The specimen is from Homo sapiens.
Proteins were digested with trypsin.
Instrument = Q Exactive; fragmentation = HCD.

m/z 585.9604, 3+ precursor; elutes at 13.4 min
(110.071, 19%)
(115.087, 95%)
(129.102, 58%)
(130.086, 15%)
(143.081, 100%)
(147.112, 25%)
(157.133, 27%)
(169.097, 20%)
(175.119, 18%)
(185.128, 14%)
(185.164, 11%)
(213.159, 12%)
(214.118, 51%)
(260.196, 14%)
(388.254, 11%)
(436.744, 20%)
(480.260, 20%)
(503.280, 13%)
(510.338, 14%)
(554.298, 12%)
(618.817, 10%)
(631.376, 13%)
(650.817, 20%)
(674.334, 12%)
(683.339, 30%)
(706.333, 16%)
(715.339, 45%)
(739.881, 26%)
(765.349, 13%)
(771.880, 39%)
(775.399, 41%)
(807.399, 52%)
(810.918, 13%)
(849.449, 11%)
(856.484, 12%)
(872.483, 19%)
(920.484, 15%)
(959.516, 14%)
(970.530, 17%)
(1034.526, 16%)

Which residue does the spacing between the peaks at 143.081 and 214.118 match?
The distance between the peaks is 71.037, which fits the residue mass of alanine (A), 71.037.

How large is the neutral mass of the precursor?
Taking the proton mass 1.00728 off the m/z and then multiplying by 3 gives 1754.859 Da.

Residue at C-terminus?
K, that is, lysine.

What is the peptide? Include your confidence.
- AAALEEHNAAM[Oxidation]KDQLK (confident, 99%)

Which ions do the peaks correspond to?
147.112: y1+, 260.196: y2+, 388.254: y3+, 503.280: y4+, 631.376: y5+, 849.449: y7+, 920.484: y8+, 1034.526: y9+, 650.817: y11++, 715.339: y12++, 771.880: y13++, 807.399: y14++, 143.081: b2+, 214.118: b3+, 129.102: y1-H2O+, 130.086: y1-NH3+, 856.484: y8-CH4SO+, 970.530: y9-CH4SO+, 618.817: y11-CH4SO++, 683.339: y12-CH4SO++, 706.333: y12-H2O++, 739.881: y13-CH4SO++, 775.399: y14-CH4SO++, 115.087: a2+, 157.133: int. AL-CO, 185.128: int. AL, 110.071: immonium H

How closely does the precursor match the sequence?
m/z calculated: 585.9613. Resulting error: -1.6 ppm.

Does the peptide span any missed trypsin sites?
Count: 1. Location: after K12.

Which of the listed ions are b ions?
b2 and b3.